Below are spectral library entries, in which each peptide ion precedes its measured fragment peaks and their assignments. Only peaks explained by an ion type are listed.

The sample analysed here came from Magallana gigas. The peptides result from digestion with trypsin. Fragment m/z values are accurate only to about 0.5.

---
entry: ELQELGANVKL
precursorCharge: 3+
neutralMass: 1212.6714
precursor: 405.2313
m_z: [215.15,272.75,301.34,307.34,335.77,358.17,371.51,399.31,422.38,478.01,500.31,501.30,544.32,601.39,602.38,613.40,614.40,670.43,671.45]
ab: [119,208,845,687,228,458,503,579,90,278,912,214,181,999,241,829,210,483,141]
annotation: ["a2+","y5++","y6++","b5++","b6++","y7++","b7++","parent-H2O+++","y8++","b9++","b4+","b4+ isotope","y5+","y6+","y6+ isotope","b5+","b5+ isotope","b6+","b6+ isotope"]
Estimated confidence: 98%

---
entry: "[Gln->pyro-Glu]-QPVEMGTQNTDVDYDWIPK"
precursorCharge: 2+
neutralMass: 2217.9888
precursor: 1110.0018
m_z: [568.19,641.39,658.44,708.43,726.41,821.46,836.42,892.04,936.46,937.46,956.78,1017.50,1069.48,1070.47,1266.58,1283.54,1284.59,1365.64,1366.71,1561.70,1651.77]
ab: [241,201,274,188,175,272,215,807,999,574,931,263,344,260,192,635,268,606,270,199,298]
annotation: ["b5+","y5-NH3+","y5+","b7-H2O+","b7+","y6+","b8-H2O+","y15++","y7+","y7+ isotope","y16++","y8-H2O+","b10+","b10+ isotope","b12-NH3+","b12+","b12+ isotope","y11+","y11+ isotope","b14+","y14+"]
Estimated confidence: 95%

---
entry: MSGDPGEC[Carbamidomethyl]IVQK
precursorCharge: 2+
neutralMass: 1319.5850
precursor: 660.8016
m_z: [219.06,373.27,374.29,391.22,392.26,465.91,487.37,488.30,595.54,647.41,648.54,651.71,674.23,776.43,833.54,930.52,931.51,947.43,948.48,1046.44,1047.50,1102.53,1103.54,1174.53,1189.64]
ab: [56,35,42,373,51,337,26,27,144,113,62,269,52,31,60,999,375,45,23,61,29,120,66,45,23]
annotation: ["b2+","b4-H2O+","y3+","b4+","b4+ isotope","y8++","y4+","b5+","y11++","y5+","y5+ isotope","parent-H2O++","b7+","y6+","y7+","y8+","y8+ isotope","b9+","b9+ isotope","b10+","b10+ isotope","y10+","y10+ isotope","b11+","y11+"]
Estimated confidence: 99%